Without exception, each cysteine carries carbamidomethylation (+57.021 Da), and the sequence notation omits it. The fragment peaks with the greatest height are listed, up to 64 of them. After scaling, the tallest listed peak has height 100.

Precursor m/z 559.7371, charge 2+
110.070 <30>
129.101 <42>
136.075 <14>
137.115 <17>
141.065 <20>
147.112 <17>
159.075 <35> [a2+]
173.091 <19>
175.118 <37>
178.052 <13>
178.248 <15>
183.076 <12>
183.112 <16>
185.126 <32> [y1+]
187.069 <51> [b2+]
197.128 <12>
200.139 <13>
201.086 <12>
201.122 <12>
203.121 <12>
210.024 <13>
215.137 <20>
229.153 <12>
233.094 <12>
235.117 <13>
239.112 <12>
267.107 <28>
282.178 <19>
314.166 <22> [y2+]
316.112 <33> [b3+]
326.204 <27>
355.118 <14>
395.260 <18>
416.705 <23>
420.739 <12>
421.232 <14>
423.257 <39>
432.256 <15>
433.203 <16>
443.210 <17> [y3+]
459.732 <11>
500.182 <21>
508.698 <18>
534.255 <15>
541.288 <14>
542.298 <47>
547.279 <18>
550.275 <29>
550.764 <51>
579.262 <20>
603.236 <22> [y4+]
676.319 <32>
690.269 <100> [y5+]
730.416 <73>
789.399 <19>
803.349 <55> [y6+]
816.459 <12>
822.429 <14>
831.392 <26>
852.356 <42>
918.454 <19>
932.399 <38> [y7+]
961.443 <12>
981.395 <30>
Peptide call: GEELSCEER[Label:13C(6)15N(4)]
ID confidence: near certain
Lower-ranked matches: n/a
Chemical formula: C36[13C]6H69N9[15N]4O20S | Monoisotopic mass: 1117.4585 Da | Mass error: +1.0 ppm | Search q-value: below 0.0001 | Protein's organism: Homo sapiens | Measured neutral mass: 1117.460 Da | Order not shown by the fragments: G1-E2

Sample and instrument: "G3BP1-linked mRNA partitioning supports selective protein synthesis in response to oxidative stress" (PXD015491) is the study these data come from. The sample is from Homo sapiens. Conditions of this sample: strain: PC-3; material: cells; extract: streptavidin pull-down of APEX-biotinylated proteins; silac mix: light empty-vector APEX control and heavy APEX-G3BP1. The digest was prepared with trypsin. Note that the data were acquired on Orbitrap Fusion Lumos with HCD fragmentation.